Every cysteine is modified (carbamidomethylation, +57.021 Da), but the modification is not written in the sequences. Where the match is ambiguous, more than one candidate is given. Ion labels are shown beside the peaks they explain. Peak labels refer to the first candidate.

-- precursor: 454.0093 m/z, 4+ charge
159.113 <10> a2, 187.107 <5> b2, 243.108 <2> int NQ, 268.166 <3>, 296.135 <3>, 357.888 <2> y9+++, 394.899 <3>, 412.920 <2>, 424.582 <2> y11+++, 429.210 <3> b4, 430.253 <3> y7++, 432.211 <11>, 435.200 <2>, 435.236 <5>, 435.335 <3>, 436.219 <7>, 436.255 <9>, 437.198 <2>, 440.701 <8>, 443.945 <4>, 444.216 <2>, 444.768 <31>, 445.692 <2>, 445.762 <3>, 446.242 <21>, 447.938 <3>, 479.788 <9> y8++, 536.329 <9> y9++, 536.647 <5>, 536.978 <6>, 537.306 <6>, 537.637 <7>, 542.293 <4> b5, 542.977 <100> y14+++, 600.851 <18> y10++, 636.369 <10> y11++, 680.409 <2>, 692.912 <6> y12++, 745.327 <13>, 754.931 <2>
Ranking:
  SVNQLAEIVEREGKKL: 0.90
Modifications: none
Monoisotopic mass: 1812.0105 Da
Mass error: -1.3 ppm
Bond coverage: 7 of 15
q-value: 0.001
Source protein: UDP-sulfoquinovose synthase (SQD1, Q763T6)
Species: Chlamydomonas reinhardtii
Neutral mass: 1812.008 Da

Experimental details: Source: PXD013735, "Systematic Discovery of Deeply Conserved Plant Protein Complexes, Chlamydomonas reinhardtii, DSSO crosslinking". The biological material was derived from Chlamydomonas reinhardtii. Experimental condition: run type: fraction series; strain: UTEX 90; material: whole-cell native extract; treatment: DSSO crosslinking (0.5 mM, 1 hour); extract: size exclusion chromatography fraction of native extract; fraction: SEC fraction 14. The enzyme used for digestion was chymotrypsin. Instrument: Orbitrap Fusion Lumos (fragmentation by CID).